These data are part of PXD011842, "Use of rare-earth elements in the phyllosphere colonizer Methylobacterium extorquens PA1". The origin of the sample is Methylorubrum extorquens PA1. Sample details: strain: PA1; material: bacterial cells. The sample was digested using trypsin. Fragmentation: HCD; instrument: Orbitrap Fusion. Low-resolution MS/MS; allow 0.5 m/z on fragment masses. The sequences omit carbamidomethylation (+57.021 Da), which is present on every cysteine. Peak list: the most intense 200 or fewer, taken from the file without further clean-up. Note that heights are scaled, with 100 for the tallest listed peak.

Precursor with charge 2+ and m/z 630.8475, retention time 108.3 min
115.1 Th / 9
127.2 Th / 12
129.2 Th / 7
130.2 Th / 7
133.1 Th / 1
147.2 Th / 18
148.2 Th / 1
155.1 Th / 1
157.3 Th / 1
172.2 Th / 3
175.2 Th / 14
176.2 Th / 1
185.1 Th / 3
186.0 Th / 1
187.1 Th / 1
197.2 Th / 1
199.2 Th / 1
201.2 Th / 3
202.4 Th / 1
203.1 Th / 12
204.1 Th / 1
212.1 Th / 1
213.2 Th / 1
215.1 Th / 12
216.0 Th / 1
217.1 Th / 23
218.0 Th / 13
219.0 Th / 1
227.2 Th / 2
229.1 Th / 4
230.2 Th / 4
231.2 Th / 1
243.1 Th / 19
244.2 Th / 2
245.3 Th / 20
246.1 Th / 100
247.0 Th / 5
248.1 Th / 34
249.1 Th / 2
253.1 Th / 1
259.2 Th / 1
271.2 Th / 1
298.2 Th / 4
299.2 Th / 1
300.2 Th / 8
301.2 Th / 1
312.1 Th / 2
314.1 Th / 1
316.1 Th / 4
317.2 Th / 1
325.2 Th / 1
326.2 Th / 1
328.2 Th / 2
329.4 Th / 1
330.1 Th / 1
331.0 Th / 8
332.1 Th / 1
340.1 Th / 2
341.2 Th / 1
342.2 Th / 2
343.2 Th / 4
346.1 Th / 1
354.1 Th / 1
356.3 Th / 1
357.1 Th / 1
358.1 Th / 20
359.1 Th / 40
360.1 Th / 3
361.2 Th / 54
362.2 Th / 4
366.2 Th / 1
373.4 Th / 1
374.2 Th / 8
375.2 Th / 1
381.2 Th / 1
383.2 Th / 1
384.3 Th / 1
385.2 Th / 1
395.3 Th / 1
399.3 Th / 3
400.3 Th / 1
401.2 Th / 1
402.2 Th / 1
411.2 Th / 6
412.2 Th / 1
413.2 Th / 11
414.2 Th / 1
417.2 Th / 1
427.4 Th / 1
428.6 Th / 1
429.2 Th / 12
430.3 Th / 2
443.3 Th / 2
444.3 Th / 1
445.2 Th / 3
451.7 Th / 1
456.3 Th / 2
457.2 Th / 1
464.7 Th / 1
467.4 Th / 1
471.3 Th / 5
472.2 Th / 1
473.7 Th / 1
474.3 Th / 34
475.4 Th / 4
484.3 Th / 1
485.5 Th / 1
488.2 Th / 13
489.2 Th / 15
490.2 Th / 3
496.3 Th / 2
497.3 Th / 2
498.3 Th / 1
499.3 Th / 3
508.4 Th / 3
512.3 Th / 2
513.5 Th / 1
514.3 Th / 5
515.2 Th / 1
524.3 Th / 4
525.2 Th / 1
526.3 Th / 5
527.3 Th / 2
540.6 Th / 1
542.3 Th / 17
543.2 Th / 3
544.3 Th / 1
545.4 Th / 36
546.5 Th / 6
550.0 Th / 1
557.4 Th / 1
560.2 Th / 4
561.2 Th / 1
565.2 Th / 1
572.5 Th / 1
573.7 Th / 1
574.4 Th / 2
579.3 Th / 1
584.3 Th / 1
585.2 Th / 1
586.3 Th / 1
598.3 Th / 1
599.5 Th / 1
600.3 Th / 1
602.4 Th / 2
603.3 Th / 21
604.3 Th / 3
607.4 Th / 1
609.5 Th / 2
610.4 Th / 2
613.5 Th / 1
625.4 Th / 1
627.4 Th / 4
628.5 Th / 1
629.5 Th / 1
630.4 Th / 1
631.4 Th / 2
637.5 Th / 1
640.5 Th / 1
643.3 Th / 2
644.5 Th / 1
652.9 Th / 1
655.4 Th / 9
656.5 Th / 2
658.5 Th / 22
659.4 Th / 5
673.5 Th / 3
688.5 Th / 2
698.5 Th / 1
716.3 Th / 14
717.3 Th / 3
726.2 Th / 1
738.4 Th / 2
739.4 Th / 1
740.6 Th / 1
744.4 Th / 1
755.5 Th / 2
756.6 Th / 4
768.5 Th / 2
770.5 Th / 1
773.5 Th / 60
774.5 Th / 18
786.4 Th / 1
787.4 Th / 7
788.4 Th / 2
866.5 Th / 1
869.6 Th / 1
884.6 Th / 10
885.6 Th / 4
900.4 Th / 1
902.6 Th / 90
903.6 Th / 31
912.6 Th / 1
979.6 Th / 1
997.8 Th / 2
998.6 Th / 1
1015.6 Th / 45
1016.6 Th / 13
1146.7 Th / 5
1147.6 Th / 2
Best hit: [Carbamyl]-AMLEDIAILTK
Probability: 85%
Could also be: none in contention
Intensity explained: 62%
Backbone bonds with an ion: 10 of 10
Peaks accounted for: 246.1 = b2+, 902.6 = y8+, 773.5 = y7+, 361.2 = y3+, 1015.6 = y9+, 359.1 = b3+, 545.4 = y5+, 474.3 = y4+, 248.1 = y2+, 903.6 = y8+ isotope, 658.5 = y6+, 603.3 = b5+, 147.2 = y1+, 774.5 = y7+ isotope, 716.3 = b6+, 488.2 = b4+, 1016.6 = y9+ isotope, 884.6 = y8-H2O+, 115.1 = b1+, 787.4 = b7+, 129.2 = y1-H2O+, 546.5 = y5+ isotope, 1146.7 = y10+, 659.4 = y6+ isotope, 343.2 = y3-H2O+, 230.2 = y2-H2O+, 362.2 = y3+ isotope, 475.4 = y4+ isotope, 604.3 = b5+ isotope, 508.4 = y9++, 360.1 = b3+ isotope, 717.3 = b6+ isotope, 456.3 = y4-H2O+, 788.4 = b7+ isotope, 1147.6 = y10+ isotope